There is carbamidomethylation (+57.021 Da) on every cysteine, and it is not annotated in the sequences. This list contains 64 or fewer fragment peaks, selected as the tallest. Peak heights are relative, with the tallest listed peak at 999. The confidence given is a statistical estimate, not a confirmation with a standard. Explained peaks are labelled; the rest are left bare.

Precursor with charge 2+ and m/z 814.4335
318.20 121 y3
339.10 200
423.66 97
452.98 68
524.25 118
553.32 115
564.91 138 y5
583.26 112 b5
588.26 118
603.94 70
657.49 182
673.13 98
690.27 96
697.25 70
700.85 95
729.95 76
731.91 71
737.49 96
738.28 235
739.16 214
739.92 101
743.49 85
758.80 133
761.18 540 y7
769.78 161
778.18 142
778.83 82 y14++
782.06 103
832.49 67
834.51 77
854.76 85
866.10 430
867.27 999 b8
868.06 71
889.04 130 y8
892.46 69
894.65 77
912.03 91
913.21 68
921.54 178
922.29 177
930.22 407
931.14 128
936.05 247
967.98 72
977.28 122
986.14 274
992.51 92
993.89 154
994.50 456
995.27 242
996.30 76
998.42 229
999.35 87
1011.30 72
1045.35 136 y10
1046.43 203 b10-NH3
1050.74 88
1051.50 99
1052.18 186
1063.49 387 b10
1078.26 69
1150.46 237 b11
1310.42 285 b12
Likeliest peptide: ALELRGVQPVSCPTT
Confidence in the match: very strong
Competing matches: none close
Modified residues: only the fixed ones
Calculated mass: 1626.8399 Da
Matched intensity: 32%
Backbone bonds with an ion: 7 of 14
Protein match: Laminin subunit alpha-2 (Lama2, Q60675)
Protein positions: 3104-3118
Precursor neutral mass: 1626.852 Da
Residues the ladder does not order: L2-R5, G6-V7, P9-V10, P13-T15

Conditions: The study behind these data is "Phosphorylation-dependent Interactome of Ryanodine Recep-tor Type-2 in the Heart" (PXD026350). Sample species: Mus musculus. Sample details: material: heart ventricle lysate. The protein sample was treated with trypsin for digestion. MS/MS on LTQ Orbitrap Discovery, fragmentation by CID. Fragments were measured at unit resolution, so match them within 0.5 m/z.